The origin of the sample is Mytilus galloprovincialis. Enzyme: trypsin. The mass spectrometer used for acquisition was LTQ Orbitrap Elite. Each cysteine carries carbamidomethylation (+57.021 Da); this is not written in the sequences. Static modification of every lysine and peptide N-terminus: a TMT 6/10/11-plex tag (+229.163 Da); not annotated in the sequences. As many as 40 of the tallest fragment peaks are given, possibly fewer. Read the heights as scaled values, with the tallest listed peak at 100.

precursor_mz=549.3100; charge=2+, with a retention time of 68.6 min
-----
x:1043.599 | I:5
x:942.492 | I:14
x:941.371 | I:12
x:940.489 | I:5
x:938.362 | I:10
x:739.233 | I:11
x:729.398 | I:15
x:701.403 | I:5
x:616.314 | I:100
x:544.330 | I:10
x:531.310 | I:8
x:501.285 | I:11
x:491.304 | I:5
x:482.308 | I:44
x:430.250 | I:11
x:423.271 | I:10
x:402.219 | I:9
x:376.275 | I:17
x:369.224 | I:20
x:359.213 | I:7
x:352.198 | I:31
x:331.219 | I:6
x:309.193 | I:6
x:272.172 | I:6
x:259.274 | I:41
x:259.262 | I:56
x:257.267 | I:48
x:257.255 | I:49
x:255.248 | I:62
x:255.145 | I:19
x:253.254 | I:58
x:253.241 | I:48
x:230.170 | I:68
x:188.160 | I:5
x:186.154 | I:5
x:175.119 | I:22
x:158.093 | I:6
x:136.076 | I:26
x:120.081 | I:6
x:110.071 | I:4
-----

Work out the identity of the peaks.
158.093	y1-NH3
175.119	y1
230.170	whole tag
255.145	y2-NH3
272.172	y2
331.219	a1
352.198	y3-NH3
359.213	b1
369.224	y3
430.250	b2
482.308	y4
501.285	b3
616.314	b4
701.403	a5
729.398	b5

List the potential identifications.
EAADIPPR (99%)

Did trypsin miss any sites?
There are none.

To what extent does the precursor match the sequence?
Calculated m/z 549.3113 implies an error of -2.3 ppm.

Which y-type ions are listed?
y1, y2, y3 and y4.